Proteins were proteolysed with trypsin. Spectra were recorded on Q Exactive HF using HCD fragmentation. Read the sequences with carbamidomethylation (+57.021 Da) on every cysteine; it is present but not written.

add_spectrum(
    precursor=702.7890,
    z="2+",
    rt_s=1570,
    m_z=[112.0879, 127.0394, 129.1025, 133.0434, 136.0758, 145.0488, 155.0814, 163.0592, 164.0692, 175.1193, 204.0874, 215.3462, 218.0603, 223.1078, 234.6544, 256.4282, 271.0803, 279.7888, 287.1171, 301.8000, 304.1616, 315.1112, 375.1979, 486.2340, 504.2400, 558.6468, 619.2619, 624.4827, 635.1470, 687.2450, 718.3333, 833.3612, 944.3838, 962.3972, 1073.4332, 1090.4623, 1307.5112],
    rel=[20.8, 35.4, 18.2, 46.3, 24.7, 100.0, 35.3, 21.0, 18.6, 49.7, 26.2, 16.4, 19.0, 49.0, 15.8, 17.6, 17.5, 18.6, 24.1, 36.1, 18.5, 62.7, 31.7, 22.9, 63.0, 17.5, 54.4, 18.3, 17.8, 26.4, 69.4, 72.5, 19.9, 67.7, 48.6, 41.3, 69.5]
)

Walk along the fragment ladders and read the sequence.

Precursor: m/z 702.7890; charge: 2+; neutral mass: 1403.563 Da.

For the y series, read from the C-terminus and start from water plus a proton (19.018):
y1 175.1193: +156.1015 = R
y2 304.1616: +129.0423 = E
y3 375.1979: +71.0363 = A
y4 504.2400: +129.0421 = E
y5 619.2619: +115.0219 = D
y6 718.3333: +99.0714 = V
y7 833.3612: +115.0279 = D
y8 962.3972: +129.0360 = E
y9 1090.4623: +128.0651 = Q
y11 1307.5112: +217.0489 = a gap, perhaps C(+57.02) + G
Intact peptide (MH+) less the final y ion: 97.06 = P

The b ladder begins at 1.007 (a proton) and is read from the N-terminus:
b2 155.0814: +154.0741 = a gap, perhaps G + P
b3 315.1112: +160.0298 = C(+57.02)
b? 687.2450: +372.1338 = a gap (residues unknown)

Between the cleavages of b 155.0814 and y 1307.5112, by the precursor mass: 57.01 = G

Matched to PGCQEDVDEAER, 1403.562 Da calc.

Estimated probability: 99%
Peak assignments:
833.3612	y7
1307.5112	y11
718.3333	y6
962.3972	y8
504.2400	y4
315.1112	b3
619.2619	y5
175.1193	y1
1073.4332	y9-NH3
133.0434	imm. C(cam)
1090.4623	y9
155.0814	b2
375.1979	y3
687.2450	b6
287.1171	a3
486.2340	y4-H2O
112.0879	imm. R-NH3
944.3838	y8-H2O
218.0603	int GC
304.1616	y2